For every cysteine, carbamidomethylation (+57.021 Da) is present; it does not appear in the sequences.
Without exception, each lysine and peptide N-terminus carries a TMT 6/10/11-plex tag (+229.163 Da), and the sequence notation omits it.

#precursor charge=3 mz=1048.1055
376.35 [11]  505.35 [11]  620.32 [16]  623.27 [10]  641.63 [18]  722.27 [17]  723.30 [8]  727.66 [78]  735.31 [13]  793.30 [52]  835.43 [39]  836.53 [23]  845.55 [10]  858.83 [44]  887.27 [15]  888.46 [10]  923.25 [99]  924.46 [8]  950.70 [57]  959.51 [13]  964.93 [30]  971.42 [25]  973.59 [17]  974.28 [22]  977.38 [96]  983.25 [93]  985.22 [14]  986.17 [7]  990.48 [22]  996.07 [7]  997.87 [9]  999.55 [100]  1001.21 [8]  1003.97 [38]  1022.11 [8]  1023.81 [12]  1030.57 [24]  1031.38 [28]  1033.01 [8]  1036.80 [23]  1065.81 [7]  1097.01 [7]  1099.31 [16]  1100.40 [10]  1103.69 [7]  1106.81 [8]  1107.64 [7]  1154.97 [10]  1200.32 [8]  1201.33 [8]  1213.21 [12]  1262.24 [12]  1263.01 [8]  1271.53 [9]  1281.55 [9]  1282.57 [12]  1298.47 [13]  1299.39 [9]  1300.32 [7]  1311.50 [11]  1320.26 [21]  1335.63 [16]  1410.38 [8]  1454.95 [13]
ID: QQHVISTEEGDMMETNS[Phospho]T[Phospho]DDEK (confidence 0.75); QQHVISTEEGDMMET[Phospho]NS[Phospho]TDDEK (confidence 0.20)
Organism: Homo sapiens
Peak annotations (top candidate):
y1 376.35
y2 505.35
y3 620.32
b3 623.27
b9++ 641.63
b4 722.27
b4 iso1 723.30
b11++ 727.66
y4 735.31
b12++ 793.30
b5 835.43
b5 iso1 836.53
y11++ 845.55
b13++ 858.83
b14++ 923.25
b15++ 973.59
y6-H3PO4 985.22
y6-H3PO4 iso1 986.17
y14++ 996.07
b16++ 1030.57
y7-H3PO4 1099.31
y7-H3PO4 iso1 1100.40
y8-H3PO4 1200.32
y8-H3PO4 iso1 1201.33
b19-H3PO4++ 1213.21
b19++ 1262.24
b9 1281.55
y8 1298.47
y8 iso1 1299.39
y9-NH3 1410.38

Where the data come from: Source organism: Homo sapiens. Experimental condition: strain: HEK293T; material: cells; extract: phosphopeptide enrichment (Fe-NTA); fraction: 2. Digestion protease: trypsin. Spectra were recorded on Orbitrap Fusion Lumos using CID fragmentation. The fragment scans are low resolution (about ±0.5 m/z).